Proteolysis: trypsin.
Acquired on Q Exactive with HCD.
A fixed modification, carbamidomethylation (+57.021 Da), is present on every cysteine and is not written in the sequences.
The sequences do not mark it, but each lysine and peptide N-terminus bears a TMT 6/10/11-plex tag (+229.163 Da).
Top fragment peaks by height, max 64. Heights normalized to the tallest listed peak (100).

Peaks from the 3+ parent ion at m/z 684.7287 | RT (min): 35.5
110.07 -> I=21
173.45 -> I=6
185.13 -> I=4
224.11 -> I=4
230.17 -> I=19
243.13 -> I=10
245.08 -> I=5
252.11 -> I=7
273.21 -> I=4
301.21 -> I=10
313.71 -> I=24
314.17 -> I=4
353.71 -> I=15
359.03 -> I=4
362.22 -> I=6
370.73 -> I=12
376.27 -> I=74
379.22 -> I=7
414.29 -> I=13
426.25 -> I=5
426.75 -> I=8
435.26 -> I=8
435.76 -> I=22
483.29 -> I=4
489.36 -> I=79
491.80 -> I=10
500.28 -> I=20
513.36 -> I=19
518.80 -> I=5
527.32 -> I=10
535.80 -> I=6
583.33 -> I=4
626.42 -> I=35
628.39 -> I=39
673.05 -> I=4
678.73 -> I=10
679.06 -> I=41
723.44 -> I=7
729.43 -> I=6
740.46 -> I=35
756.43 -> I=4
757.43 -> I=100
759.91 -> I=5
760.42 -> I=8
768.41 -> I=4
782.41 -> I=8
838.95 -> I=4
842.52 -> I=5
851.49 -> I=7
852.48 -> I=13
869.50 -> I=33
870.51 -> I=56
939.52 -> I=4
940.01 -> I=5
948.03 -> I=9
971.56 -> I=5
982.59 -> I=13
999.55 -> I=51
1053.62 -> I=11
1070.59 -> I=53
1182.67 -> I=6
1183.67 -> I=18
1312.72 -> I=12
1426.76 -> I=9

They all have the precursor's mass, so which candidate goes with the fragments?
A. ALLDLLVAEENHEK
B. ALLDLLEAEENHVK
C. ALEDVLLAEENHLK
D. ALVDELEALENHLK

Best fit: D
A count of matched b and y ions gives 5 for A, 4 for B, 18 for C and 26 for D.

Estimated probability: 99%
Ion assignments: 376.27 = y1+ | 489.36 = y2+ | 626.42 = y3+ | 313.71 = y3++ | 740.46 = y4+ | 370.73 = y4++ | 869.50 = y5+ | 435.26 = y5++ | 982.59 = y6+ | 491.80 = y6++ | 1053.62 = y7+ | 527.32 = y7++ | 1182.67 = y8+ | 301.21 = b1+ | 414.29 = b2+ | 513.36 = b3+ | 628.39 = b4+ | 757.43 = b5+ | 870.51 = b6+ | 999.55 = b7+ | 1070.59 = b8+ | 1183.67 = b9+ | 1312.72 = b10+ | 1426.76 = b11+ | 782.41 = b12++ | 838.95 = b13++ | 723.44 = y4-NH3+ | 362.22 = y4-NH3++ | 851.49 = y5-H2O+ | 852.48 = y5-NH3+ | 426.25 = y5-H2O++ | 426.75 = y5-NH3++ | 483.29 = y6-NH3++ | 518.80 = y7-NH3++ | 583.33 = y8-NH3++ | 273.21 = a1+ | 729.43 = a5+ | 842.52 = a6+ | 971.56 = a7+ | 678.73 = parent-H2O+++ | 679.06 = parent-NH3+++ | 185.13 = internal AL | 224.11 = internal NH-CO | 243.13 = internal EL | 245.08 = internal DE | 252.11 = internal NH | 314.17 = internal LEA | 110.07 = imm(H) | 230.17 = cleaved tag